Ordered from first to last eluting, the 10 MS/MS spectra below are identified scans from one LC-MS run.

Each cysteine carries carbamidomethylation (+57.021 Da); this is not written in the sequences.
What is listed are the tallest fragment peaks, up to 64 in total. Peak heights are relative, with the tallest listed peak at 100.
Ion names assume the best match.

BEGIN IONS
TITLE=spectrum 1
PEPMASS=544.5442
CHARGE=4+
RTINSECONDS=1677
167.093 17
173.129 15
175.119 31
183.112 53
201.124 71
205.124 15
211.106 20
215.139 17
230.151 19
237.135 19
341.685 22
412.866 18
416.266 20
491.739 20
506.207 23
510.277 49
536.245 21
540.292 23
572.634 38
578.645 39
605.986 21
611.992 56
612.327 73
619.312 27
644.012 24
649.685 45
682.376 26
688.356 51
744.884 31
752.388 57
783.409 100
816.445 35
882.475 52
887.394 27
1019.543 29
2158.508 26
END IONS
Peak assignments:
175.119: y(1) +R
416.266: y(3) +QI
682.376: y(5) +HE
341.685: y(5)++
783.409: y(6) +T
882.475: y(7) +V
1019.543: y(8) +H
510.277: y(8)++
688.356: y(11)++ +EQV
752.388: y(12)++ +Q
816.445: y(13)++ +K
611.992: y(15)+++ +TT
649.685: y(16)+++ +I
211.106: b(2)-H2O
201.124: a(2)
540.292: precursor-NH3++++
215.139: int. IT
230.151: int. TK
237.135: int. VH
612.327: y(15)+++ isotope
Best hit: EVITTKQEQVHVTHEQIR
Chance of being right: 0.99
Alternative assignments: n/a
Measured neutral mass: 2174.148 Da
Order taken from the database: E1-V2, E8-V10, H14-E15, Q16-I17

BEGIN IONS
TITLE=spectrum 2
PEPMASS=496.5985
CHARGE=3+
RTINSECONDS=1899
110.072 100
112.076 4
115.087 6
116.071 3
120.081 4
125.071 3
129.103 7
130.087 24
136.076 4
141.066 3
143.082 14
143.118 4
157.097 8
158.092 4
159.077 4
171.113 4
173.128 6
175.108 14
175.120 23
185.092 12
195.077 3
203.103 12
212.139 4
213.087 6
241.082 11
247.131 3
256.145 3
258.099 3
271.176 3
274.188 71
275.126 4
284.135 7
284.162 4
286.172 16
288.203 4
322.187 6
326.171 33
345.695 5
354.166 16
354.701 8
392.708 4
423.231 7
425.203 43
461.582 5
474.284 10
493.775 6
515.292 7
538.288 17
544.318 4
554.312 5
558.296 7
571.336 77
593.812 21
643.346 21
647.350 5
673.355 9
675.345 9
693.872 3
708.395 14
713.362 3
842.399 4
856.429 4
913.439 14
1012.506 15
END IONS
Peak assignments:
175.120: y(1) +R
274.188: y(2) +V
493.775: y(8)++
558.296: y(9)++ +E
593.812: y(10)++ +A
643.346: y(11)++ +V
693.872: y(12)++ +T
203.103: b(2) +TT
158.092: y(1)-NH3
392.708: y(6)-H2O++
856.429: y(7)-NH3
185.092: b(2)-H2O
284.162: b(3)-H2O
175.108: a(2)
Best hit: TTVAELAQREDVR
Chance of being right: 0.99
Alternative assignments: n/a
Measured neutral mass: 1486.774 Da
Order taken from the database: L6-D11

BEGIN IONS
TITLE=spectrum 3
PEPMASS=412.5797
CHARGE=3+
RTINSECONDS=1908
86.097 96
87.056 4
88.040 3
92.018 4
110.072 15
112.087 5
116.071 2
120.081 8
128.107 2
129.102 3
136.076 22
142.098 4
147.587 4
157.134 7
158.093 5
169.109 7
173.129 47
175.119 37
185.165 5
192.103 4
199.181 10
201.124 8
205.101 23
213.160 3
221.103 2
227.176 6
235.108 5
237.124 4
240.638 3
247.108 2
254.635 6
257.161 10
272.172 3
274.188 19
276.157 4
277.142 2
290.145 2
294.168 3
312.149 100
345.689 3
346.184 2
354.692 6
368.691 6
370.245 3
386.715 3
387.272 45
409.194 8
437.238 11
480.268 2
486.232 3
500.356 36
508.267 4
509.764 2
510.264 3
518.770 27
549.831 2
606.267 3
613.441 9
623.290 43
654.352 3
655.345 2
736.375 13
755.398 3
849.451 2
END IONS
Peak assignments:
175.119: y(1) +R
274.188: y(2) +V
387.272: y(3) +I
500.356: y(4) +L
613.441: y(5) +I
549.831: y(9)++
294.168: b(2) +HR
147.587: b(2)++
409.194: b(3) +D
205.101: b(3)++
508.267: b(4) +V
254.635: b(4)++
623.290: b(5) +D
312.149: b(5)++
736.375: b(6) +I
368.691: b(6)++
849.451: b(7) +L
158.093: y(1)-NH3
257.161: y(2)-NH3
370.245: y(3)-NH3
276.157: b(2)-H2O
277.142: b(2)-NH3
606.267: b(5)-NH3
480.268: a(4)
185.165: int. IV-CO
199.181: int. IL-CO
213.160: int. IV
227.176: int. IL
486.232: int. RDVD
86.097: immonium L/I
88.040: immonium D
110.072: immonium H
112.087: immonium R-NH3
Best hit: HRDVDILIVR
Chance of being right: 0.99
Alternative assignments: n/a
Measured neutral mass: 1234.717 Da
Order taken from the database: none

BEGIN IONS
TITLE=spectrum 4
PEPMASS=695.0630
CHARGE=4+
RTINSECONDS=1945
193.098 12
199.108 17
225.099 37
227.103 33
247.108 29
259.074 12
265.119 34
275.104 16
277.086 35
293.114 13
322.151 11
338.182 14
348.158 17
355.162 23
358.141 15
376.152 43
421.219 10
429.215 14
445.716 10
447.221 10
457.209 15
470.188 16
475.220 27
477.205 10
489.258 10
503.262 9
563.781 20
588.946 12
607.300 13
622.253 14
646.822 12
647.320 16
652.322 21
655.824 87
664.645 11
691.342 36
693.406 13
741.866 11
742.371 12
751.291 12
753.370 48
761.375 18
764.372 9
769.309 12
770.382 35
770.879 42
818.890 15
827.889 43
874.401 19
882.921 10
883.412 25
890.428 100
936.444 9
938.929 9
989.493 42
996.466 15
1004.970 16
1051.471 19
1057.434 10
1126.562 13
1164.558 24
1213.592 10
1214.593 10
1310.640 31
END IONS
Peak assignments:
489.258: y(3) +QWR
652.322: y(4) +Y
753.370: y(5) +T
890.428: y(6) +H
445.716: y(6)++
989.493: y(7) +V
1126.562: y(8) +H
563.781: y(8)++
1213.592: y(9) +S
607.300: y(9)++
1310.640: y(10) +P
655.824: y(10)++
691.342: y(11)++ +A
741.866: y(12)++ +T
770.382: y(13)++ +G
827.889: y(14)++ +D
1004.970: y(17)++ +PEQ
883.412: y(22)+++
293.114: b(2) +EY
769.309: b(6)
646.822: y(10)-H2O++
761.375: y(13)-H2O++
818.890: y(14)-H2O++
882.921: y(15)-H2O++
996.466: y(17)-NH3++
275.104: b(2)-H2O
376.152: b(3)-H2O
475.220: b(4)-H2O
622.253: b(5)-H2O
751.291: b(6)-H2O
265.119: a(2)
199.108: int. EP-CO
225.099: int. SH
227.103: int. EP
259.074: int. M[+15.9949]E-H2O
277.086: int. M[+15.9949]E
322.151: int. PSH
338.182: int. VHT
348.158: int. TVM[+15.9949]
355.162: int. PEQ
421.219: int. PSHV
470.188: int. PEQD
477.205: int. TVM[+15.9949]E
647.320: y(10)-H2O++ isotope
742.371: y(12)++ isotope
770.879: y(13)++ isotope
1214.593: y(9) isotope
Best hit: EYTVM[+15.9949]EPEQDGTAPSHVHTYQWR
Chance of being right: 0.99
Alternative assignments: n/a
Measured neutral mass: 2776.223 Da
Order taken from the database: T3-E6, P7-Q9, Q21-R23

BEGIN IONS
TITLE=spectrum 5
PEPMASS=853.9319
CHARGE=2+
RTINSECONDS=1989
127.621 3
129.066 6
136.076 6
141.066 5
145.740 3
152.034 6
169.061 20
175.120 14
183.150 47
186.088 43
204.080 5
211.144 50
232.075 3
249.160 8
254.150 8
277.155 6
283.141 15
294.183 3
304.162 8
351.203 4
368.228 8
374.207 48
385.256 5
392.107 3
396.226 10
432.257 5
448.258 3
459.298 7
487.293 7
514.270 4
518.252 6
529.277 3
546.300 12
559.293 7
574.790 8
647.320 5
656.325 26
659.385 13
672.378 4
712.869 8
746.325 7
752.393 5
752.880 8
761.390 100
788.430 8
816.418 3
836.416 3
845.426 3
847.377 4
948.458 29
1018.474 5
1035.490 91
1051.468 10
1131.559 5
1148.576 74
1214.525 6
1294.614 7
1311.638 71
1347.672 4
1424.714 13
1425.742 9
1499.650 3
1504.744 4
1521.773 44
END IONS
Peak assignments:
175.120: y(1) +R
304.162: y(2) +E
432.257: y(3) +K
546.300: y(4) +N
659.385: y(5) +L
788.430: y(6) +E
948.458: y(7) +C
1035.490: y(8) +S
518.252: y(8)++
1148.576: y(9) +L
574.790: y(9)++
1311.638: y(10) +Y
656.325: y(10)++
1424.714: y(11) +L
712.869: y(11)++
1521.773: y(12) +P
761.390: y(12)++
186.088: b(2) +GQ
283.141: b(3) +P
396.226: b(4) +L
559.293: b(5) +Y
672.378: b(6) +L
529.277: y(4)-NH3
1018.474: y(8)-NH3
1131.559: y(9)-NH3
1294.614: y(10)-NH3
647.320: y(10)-H2O++
1504.744: y(12)-NH3
752.393: y(12)-H2O++
752.880: y(12)-NH3++
816.418: y(13)-H2O++
169.061: b(2)-NH3
368.228: a(4)
845.426: precursor-NH3++
183.150: int. PL-CO
211.144: int. PL
249.160: int. LY-CO
277.155: int. LY
374.207: int. PLY
487.293: int. PLYL
136.076: immonium Y
Best hit: GQPLYLSCELNKER
Chance of being right: 0.99
Alternative assignments: n/a
Measured neutral mass: 1705.849 Da
Order taken from the database: G1-Q2
Likely interfering peptide: CACTYGFTGPQCER, charge 2, m/z 853.84; its peaks: b(2) 232.075, b(3) 392.107, y(6) 746.325, y(7) 847.377, y(9) 1051.468, y(10) 1214.525

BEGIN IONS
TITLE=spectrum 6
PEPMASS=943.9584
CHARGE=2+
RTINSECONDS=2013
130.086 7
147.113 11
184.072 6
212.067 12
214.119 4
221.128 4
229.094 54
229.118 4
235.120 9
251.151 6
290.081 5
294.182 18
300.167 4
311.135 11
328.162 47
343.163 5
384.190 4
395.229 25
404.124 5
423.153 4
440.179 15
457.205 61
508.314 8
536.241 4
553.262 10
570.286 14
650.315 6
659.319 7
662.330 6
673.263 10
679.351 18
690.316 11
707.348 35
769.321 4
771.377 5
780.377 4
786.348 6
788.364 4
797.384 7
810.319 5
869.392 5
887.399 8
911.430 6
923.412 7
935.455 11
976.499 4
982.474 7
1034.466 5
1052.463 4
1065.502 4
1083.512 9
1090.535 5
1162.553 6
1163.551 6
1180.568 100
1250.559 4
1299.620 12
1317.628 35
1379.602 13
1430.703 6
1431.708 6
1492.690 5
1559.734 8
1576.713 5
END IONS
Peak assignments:
147.113: y(1) +K
294.182: y(2) +F
395.229: y(3) +T
508.314: y(4) +I
797.384: y(6) +CE
911.430: y(7) +N
982.474: y(8) +A
1083.512: y(9) +T
1180.568: y(10) +P
1317.628: y(11) +H
659.319: y(11)++
1430.703: y(12) +I
780.377: y(13)++ +E
229.094: b(2) +NN
328.162: b(3) +V
457.205: b(4) +E
570.286: b(5) +I
707.348: b(6) +H
1090.535: b(10)
1250.559: b(11) +C
1379.602: b(12) +E
1492.690: b(13) +I
130.086: y(1)-NH3
1065.502: y(9)-H2O
1162.553: y(10)-H2O
1163.551: y(10)-NH3
1299.620: y(11)-H2O
650.315: y(11)-H2O++
771.377: y(13)-H2O++
212.067: b(2)-NH3
311.135: b(3)-NH3
440.179: b(4)-NH3
553.262: b(5)-NH3
1576.713: b(14)-NH3
788.364: b(14)-H2O++
300.167: a(3)
679.351: a(6)
214.119: int. NV
229.118: int. VE
235.120: int. HP
251.151: int. IH
290.081: int. CE
343.163: int. NVE
384.190: int. PTAN
404.124: int. NCE
673.263: int. PTANCE
1431.708: y(12) isotope
Best hit: NNVEIHPTANCEITFK
Chance of being right: 0.99
Alternative assignments: n/a
Measured neutral mass: 1885.902 Da
Order taken from the database: none

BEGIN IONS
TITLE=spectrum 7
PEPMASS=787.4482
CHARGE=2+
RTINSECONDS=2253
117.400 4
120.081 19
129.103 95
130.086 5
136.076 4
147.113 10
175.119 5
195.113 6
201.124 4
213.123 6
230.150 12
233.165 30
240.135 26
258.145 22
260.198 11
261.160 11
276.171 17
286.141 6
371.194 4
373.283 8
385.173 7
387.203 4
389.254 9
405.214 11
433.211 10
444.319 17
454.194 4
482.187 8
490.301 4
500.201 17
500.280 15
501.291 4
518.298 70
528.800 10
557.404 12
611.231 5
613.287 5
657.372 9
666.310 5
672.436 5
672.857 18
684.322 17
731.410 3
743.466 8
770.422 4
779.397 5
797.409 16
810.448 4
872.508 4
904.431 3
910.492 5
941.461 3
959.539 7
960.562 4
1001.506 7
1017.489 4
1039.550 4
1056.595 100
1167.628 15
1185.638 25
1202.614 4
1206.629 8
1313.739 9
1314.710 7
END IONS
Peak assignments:
147.113: y(1) +K
260.198: y(2) +L
373.283: y(3) +L
444.319: y(4) +A
557.404: y(5) +I
672.436: y(6) +D
743.466: y(7) +A
872.508: y(8) +E
959.539: y(9) +S
1056.595: y(10) +P
528.800: y(10)++
1185.638: y(11) +E
1313.739: y(12) +K
657.372: y(12)++
261.160: b(2) +LF
389.254: b(3) +K
518.298: b(4) +E
1017.489: b(9)
1314.710: b(12) +IAL
129.103: y(1)-H2O
130.086: y(1)-NH3
1167.628: y(11)-H2O
500.280: b(4)-H2O
233.165: a(2)
490.301: a(4)
230.150: int. KE-CO
240.135: int. KE-H2O
258.145: int. KE
276.171: int. FK
371.194: int. ADIA
385.173: int. PSEA
387.203: int. FKE-H2O
405.214: int. FKE
500.201: int. PSEAD
613.287: int. PSEADI
120.081: immonium F
Best hit: LFKEPSEADIALLK
Chance of being right: 0.99
Alternative assignments: n/a
Measured neutral mass: 1572.882 Da
Order taken from the database: L1-F2

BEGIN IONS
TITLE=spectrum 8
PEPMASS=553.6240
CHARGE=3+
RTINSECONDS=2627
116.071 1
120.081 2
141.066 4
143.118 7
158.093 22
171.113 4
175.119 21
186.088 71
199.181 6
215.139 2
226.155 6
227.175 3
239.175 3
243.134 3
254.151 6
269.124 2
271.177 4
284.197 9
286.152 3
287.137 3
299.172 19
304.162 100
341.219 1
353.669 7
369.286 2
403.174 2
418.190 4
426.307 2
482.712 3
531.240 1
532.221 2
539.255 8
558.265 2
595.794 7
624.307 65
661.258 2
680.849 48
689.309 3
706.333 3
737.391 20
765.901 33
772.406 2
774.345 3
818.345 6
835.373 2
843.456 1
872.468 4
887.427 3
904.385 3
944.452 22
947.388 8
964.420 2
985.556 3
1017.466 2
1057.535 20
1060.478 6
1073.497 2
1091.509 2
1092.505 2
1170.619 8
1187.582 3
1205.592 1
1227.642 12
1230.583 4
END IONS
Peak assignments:
175.119: y(1) +R
1091.509: y(9)
624.307: y(10)++ +R
680.849: y(11)++ +L
765.901: y(13)++ +VA
299.172: b(3) +QVA
158.093: y(1)-NH3
1073.497: y(9)-H2O
1230.583: y(10)-NH3
271.177: a(3)
284.197: int. VAL
1092.505: y(9) isotope
Best hit: QVALRSCNQSRPSR
Chance of being right: 0.90
Alternative assignments: n/a
Measured neutral mass: 1657.850 Da
Order taken from the database: V2-A3, S6-S13

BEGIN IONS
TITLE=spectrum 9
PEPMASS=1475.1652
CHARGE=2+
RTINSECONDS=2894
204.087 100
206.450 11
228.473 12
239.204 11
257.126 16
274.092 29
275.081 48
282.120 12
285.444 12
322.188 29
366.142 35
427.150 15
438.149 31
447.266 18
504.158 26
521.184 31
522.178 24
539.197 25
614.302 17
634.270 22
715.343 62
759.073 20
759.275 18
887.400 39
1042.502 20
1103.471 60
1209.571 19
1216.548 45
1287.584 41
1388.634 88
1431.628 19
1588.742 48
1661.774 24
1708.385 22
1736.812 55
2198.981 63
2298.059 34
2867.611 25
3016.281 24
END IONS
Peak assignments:
322.188: y(2) +FR
614.302: y(4) +YE
715.343: y(5) +T
887.400: y(7) +GD
1103.471: y(9) +SE
1216.548: y(10) +L
1287.584: y(11) +A
1388.634: y(12) +T
1588.742: y(14) +TV
2198.981: y(19)
2298.059: y(20) +V
275.081: b(2) +CN
438.149: b(3) +Y
539.197: b(4) +T
521.184: b(4)-H2O
634.270: b(5)-H2O
Best hit: CNYTIVSDNFFTVTALSEGDTYEFR
Chance of being right: 0.99
Alternative assignments: n/a
Measured neutral mass: 2948.316 Da
Order taken from the database: C1-N2, S7-F11, T12-V13, S17-E18, G19-D20, Y22-E23, F24-R25

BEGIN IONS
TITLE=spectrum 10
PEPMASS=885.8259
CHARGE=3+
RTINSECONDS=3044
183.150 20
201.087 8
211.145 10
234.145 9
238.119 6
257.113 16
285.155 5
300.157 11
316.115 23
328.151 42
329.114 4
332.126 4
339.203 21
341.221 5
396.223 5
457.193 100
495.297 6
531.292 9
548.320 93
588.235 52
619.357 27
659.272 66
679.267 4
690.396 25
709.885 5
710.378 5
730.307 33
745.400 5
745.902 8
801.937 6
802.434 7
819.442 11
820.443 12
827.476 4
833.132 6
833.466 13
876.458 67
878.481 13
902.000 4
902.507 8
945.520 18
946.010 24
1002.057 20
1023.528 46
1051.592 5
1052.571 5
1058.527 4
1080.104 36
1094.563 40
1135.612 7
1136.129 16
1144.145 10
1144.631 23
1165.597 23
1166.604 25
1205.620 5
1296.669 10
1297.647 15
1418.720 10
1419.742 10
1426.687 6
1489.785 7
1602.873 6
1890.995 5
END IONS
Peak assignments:
234.145: y(2) +SK
709.885: y(13)++
1489.785: y(14) +A
745.400: y(14)++
1602.873: y(15) +L
801.937: y(15)++
902.000: y(17)++ +SL
945.520: y(18)++ +S
1002.057: y(19)++ +L
1051.592: y(20)++ +V
1080.104: y(21)++ +G
1144.145: y(22)++ +Q
833.132: y(24)+++ +PL
1135.612: y(22)-NH3++
238.119: b(3)-H2O
745.902: y(14)++ isotope
802.434: y(15)++ isotope
833.466: y(24)+++ isotope
902.507: y(17)++ isotope
Best hit: ASPLQGVLSSLLAPLRTLSGTTEESK
Chance of being right: 0.90
Alternative assignments: n/a
Measured neutral mass: 2654.456 Da
Order taken from the database: A1-S2, P3-L4, S10-L11, P14-E24, S25-K26

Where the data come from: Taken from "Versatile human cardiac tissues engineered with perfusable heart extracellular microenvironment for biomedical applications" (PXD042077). Sample source (organism): Sus scrofa domesticus. Recorded for this sample: material: decellularized heart extracellular matrix hydrogel. For digestion, trypsin was used. Setup: Q Exactive HF, HCD.